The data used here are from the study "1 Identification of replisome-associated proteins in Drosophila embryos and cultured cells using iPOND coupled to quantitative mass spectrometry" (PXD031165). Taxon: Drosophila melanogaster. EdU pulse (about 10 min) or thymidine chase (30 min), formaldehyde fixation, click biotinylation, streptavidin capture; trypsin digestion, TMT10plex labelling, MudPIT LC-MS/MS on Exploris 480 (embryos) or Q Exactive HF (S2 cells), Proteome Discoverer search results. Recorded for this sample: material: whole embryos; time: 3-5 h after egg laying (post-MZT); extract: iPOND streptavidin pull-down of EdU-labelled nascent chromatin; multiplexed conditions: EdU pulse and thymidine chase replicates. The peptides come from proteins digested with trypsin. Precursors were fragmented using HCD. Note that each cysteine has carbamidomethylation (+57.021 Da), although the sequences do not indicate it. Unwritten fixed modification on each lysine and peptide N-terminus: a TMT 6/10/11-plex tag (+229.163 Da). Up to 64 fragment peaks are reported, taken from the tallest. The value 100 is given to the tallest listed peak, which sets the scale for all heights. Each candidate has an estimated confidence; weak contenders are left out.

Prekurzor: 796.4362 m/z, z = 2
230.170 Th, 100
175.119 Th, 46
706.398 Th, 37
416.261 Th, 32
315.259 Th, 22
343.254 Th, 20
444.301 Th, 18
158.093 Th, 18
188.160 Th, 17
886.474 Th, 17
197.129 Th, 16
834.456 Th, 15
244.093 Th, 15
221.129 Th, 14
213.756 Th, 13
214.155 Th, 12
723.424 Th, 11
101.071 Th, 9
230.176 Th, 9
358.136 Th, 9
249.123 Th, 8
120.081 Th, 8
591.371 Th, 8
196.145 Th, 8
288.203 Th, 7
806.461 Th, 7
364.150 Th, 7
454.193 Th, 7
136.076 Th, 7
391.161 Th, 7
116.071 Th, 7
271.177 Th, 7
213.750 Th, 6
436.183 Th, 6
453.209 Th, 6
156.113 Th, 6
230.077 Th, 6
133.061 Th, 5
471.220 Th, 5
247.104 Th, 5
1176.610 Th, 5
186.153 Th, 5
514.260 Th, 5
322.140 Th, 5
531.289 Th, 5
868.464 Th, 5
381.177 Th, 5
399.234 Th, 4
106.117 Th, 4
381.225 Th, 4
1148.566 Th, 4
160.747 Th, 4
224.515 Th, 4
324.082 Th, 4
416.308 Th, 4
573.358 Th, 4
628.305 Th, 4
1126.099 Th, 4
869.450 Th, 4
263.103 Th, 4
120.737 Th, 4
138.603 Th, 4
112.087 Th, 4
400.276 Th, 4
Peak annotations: [(175.119, "y1"), (288.203, "y2"), (416.261, "y3"), (531.289, "y4"), (886.474, "y7"), (1148.566, "y9"), (343.254, "b1"), (444.301, "b2"), (591.371, "b3"), (706.398, "b4"), (834.456, "b5"), (1176.610, "b8"), (158.093, "y1-NH3"), (271.177, "y2-NH3"), (399.234, "y3-NH3"), (514.260, "y4-NH3"), (628.305, "y5-NH3"), (868.464, "y7-H2O"), (869.450, "y7-NH3"), (573.358, "b3-H2O"), (315.259, "a1"), (416.308, "a2"), (806.461, "a5"), (221.129, "internal-TF-CO"), (230.077, "internal-ND"), (244.093, "internal-DQ"), (249.123, "internal-TF"), (263.103, "internal-FD"), (358.136, "internal-NDQ"), (364.150, "internal-TFD"), (391.161, "internal-FDQ"), (471.220, "internal-DQLN"), (101.071, "immonium Q"), (112.087, "immonium R-NH3"), (120.081, "immonium F"), (230.170, "whole tag")]
Sequences that fit:
* LTFDQLNDQIR	confident, 99%
Modified residues: only the fixed ones
Molecular formula: C67[13C]4H115N18[15N]O22
Calculated mass: 1590.8569 Da
Error: +0.6 ppm
Cleavages seen: 9 of 10
Protein match: Protein mahjong (mahj, Q9W2F2)
Taxon: Drosophila melanogaster
Precursor neutral mass: 1590.858 Da